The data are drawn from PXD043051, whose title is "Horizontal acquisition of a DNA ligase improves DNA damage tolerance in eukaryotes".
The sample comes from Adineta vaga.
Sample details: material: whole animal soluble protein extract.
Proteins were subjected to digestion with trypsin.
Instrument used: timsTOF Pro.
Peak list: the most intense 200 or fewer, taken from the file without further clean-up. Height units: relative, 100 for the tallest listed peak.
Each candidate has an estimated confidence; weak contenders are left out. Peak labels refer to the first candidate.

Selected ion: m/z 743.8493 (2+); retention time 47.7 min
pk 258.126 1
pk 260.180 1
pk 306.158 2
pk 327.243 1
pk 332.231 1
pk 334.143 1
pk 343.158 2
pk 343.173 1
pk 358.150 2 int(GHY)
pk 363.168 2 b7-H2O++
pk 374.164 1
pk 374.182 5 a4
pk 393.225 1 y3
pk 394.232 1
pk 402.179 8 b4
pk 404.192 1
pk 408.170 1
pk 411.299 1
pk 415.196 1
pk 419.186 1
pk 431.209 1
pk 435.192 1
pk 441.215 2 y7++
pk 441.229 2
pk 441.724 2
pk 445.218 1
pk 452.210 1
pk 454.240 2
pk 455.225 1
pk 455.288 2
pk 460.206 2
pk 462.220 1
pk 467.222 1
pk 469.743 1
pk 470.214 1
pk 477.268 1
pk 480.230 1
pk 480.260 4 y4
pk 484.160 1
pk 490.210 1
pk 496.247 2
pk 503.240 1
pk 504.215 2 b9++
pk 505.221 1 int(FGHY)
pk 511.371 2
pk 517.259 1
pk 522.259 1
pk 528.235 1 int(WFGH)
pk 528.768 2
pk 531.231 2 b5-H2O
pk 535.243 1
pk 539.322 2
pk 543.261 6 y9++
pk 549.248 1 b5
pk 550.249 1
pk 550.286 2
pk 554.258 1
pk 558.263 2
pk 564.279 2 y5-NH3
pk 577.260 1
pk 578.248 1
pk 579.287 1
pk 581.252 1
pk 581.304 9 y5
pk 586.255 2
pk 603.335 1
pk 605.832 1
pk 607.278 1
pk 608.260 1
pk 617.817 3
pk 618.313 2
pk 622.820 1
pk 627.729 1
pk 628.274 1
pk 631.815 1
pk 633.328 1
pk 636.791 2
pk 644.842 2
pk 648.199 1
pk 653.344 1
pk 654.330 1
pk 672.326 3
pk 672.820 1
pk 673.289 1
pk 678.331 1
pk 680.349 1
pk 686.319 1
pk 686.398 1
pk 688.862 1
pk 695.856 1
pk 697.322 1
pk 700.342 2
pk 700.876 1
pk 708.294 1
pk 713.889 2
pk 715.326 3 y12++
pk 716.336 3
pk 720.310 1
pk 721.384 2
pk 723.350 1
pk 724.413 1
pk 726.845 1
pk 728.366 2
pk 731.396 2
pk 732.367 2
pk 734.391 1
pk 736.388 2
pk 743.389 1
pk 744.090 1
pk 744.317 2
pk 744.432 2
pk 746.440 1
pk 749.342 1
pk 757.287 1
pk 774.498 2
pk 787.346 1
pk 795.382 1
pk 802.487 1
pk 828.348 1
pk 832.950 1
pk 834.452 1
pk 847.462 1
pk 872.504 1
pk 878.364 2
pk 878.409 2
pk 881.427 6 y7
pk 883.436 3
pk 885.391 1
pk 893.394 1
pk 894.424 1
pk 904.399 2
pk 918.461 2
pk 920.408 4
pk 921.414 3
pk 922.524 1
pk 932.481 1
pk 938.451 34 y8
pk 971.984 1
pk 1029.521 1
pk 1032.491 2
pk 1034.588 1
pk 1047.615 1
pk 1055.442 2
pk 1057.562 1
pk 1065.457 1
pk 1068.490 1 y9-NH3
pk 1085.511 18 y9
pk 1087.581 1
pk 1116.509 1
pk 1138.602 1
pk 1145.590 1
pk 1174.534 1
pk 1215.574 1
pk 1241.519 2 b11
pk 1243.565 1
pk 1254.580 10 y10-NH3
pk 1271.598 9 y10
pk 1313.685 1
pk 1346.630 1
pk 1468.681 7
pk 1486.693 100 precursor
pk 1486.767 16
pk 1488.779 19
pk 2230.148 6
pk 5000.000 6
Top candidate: GSAWFGHYTSFAR
Probability: 99%
Other possibilities: n/a
Modified residues: none
Chemical formula: C70H91N19O18
Intensity explained: 49%
Bonds covered: 9 of 12
Precursor neutral mass: 1485.684 Da
Order taken from the database: S2-A3, H7-Y8, A12-R13